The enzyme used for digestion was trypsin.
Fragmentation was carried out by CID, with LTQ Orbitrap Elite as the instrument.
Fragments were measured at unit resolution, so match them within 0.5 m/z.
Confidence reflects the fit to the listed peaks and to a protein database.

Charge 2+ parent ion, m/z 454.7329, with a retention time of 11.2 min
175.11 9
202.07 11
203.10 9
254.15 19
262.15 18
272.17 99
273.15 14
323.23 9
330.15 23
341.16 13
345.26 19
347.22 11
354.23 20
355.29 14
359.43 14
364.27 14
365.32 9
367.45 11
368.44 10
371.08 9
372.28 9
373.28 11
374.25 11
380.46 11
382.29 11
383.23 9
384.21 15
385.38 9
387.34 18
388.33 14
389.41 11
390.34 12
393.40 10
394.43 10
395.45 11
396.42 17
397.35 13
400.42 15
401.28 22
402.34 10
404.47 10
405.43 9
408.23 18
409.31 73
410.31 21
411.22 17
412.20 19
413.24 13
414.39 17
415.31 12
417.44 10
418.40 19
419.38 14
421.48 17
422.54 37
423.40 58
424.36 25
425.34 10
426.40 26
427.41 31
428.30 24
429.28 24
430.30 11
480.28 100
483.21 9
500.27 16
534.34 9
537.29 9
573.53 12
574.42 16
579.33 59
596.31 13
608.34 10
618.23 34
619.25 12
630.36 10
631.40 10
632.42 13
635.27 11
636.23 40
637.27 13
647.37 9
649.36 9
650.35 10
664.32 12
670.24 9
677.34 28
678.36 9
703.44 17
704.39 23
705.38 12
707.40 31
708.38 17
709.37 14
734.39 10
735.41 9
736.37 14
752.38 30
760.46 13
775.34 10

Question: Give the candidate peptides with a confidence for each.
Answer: SNQVAFSR (99%)

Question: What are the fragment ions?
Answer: 175.11 y_1; 262.15 y_2; 409.31 y_3; 480.28 y_4; 579.33 y_5; 707.40 y_6; 202.07 b_2; 330.15 b_3; 500.27 b_5; 647.37 b_6; 734.39 b_7; 412.20 b_4-17; 483.21 b_5-17; 410.31 y_3 13C; 708.38 y_6 13C

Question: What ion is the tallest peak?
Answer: At m/z 480.28 the ion is y_4, which denotes the last 4 residues (AFSR), charge 1+.

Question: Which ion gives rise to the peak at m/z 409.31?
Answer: The m/z 409.31 peak is y_3, meaning the last 3 residues (FSR), charge 1+.